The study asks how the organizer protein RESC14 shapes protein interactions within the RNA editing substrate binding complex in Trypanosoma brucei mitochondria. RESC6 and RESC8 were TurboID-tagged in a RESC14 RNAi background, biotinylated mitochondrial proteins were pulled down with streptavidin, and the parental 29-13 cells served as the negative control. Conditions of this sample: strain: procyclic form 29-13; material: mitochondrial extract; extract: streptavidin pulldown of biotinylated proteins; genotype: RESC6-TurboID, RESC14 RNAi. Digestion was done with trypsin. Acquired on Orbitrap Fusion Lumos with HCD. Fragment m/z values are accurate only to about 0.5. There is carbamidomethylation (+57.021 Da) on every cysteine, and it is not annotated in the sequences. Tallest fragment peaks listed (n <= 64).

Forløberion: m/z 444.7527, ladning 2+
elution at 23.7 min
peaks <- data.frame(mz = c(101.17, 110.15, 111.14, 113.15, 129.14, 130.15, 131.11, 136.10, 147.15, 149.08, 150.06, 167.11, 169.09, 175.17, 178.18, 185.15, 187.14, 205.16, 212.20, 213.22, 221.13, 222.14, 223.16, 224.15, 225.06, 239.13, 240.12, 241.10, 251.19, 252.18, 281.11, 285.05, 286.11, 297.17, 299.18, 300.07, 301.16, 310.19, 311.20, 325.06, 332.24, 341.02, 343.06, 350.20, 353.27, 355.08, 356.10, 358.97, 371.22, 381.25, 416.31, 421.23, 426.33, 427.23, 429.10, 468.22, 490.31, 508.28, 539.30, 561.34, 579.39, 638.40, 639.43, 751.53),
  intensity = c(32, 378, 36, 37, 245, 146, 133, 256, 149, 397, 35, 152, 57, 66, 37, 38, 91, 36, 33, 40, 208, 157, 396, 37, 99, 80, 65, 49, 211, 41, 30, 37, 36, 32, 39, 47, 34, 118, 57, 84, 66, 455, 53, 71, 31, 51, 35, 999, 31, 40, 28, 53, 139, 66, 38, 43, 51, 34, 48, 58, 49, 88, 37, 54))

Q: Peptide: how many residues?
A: Its length is 8 residues.

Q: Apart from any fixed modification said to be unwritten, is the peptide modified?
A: No, there is none to report.

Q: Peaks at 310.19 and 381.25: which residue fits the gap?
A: The peaks are 71.06 apart, matching alanine (A) with residue mass 71.04.

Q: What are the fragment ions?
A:
147.15  y1
310.19  y2
381.25  y3
468.22  y4
539.30  y5
638.40  y6
751.53  y7
251.19  b2
350.20  b3
421.23  b4
508.28  b5
579.39  b6
129.14  y1-H2O
332.24  b3-H2O
490.31  b5-H2O
561.34  b6-H2O
223.16  a2
136.10  immonium Y
639.43  y6 13C

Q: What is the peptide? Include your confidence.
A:
1) HLVASAYK (99%)

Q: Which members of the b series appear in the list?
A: b2, b3, b4, b5 and b6.

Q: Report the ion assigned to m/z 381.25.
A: The signal at m/z 381.25 corresponds to y3, namely the last 3 residues (AYK), charge 1+.

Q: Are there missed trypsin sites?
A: It has none.

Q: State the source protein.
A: Metalloprotease, putative (Tb11.01.6360, Q381W2), residues 625 to 632.